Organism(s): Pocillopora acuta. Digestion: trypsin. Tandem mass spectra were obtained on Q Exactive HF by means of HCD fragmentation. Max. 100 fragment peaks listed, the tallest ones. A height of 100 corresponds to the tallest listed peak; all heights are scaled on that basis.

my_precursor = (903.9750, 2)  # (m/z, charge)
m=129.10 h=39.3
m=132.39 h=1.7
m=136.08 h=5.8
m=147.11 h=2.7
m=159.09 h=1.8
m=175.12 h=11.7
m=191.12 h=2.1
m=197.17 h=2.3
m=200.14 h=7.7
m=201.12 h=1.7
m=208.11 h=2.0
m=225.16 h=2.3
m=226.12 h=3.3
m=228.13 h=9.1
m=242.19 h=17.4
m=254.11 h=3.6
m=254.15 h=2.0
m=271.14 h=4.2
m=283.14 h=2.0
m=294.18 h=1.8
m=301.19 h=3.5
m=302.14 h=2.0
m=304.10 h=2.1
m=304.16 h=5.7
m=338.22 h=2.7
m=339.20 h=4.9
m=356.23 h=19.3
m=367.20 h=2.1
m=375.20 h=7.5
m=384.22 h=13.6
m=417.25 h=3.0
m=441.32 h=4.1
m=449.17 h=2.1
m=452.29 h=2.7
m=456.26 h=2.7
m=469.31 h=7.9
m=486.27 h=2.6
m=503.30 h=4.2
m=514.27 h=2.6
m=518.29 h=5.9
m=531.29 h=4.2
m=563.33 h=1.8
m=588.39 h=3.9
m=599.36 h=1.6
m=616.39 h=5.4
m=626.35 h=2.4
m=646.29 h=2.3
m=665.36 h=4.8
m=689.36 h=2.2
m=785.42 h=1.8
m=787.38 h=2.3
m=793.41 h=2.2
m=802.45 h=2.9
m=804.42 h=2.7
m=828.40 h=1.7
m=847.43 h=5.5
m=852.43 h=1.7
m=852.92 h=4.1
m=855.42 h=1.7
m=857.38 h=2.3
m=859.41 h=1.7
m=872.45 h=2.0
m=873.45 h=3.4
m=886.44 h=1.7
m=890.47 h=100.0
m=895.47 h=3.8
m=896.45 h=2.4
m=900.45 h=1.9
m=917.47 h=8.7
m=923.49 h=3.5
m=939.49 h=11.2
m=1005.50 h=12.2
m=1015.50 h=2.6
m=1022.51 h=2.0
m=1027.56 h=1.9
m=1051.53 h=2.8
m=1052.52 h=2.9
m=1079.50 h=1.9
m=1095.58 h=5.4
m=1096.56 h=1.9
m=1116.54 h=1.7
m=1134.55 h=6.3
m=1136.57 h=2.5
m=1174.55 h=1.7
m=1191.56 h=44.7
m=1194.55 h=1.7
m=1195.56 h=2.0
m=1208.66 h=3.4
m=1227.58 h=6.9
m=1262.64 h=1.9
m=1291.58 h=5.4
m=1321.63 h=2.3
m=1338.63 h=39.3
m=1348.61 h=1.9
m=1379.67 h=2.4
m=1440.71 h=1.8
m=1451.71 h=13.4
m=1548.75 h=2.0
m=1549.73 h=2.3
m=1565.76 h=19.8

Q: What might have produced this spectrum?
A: LKNLFGEDPQFTIER (very strong, 99%)

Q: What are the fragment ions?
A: y1+ 175.12; NL-CO internal 200.14; b2-NH3+ 225.16; PQ internal 226.12; NL internal 228.13; b2+ 242.19; y2+ 304.16; b3-H2O+ 338.22; b3-NH3+ 339.20; b3+ 356.23; NLF internal 375.20; y3+ 417.25; a4+ 441.32; FGED internal 449.17; b4-NH3+ 452.29; b4+ 469.31; KNLF internal 503.30; y4+ 518.29; b5-NH3+ 599.36; b5+ 616.39; y5+ 665.36; b7-NH3+ 785.42; b7+ 802.45; y14++ 847.43; y7-H2O+ 872.45; y7-NH3+ 873.45; y7+ 890.47; precursor-NH3++ 895.47; b8-NH3+ 900.45; b8+ 917.47; y8+ 1005.50; y9-H2O+ 1116.54; y9+ 1134.55; y10-NH3+ 1174.55; y10+ 1191.56; y11+ 1338.63; y12+ 1451.71; y13-NH3+ 1548.75; y13+ 1565.76

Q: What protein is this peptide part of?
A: EF-hand domain-containing protein (pdam_00003990, A0A3M6TE70, Pocillopora damicornis), residues 399 to 413; it is shared, with other genes numbering 1.

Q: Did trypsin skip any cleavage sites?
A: Missed cleavages: 1; C-terminal to K2.

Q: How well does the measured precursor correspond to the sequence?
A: Taking 903.9729 as the calculated m/z, the error equals +2.3 ppm.

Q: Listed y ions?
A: y1, y2, y3, y4, y5, y7, y8, y9, y10, y11, y12, y13 and y14.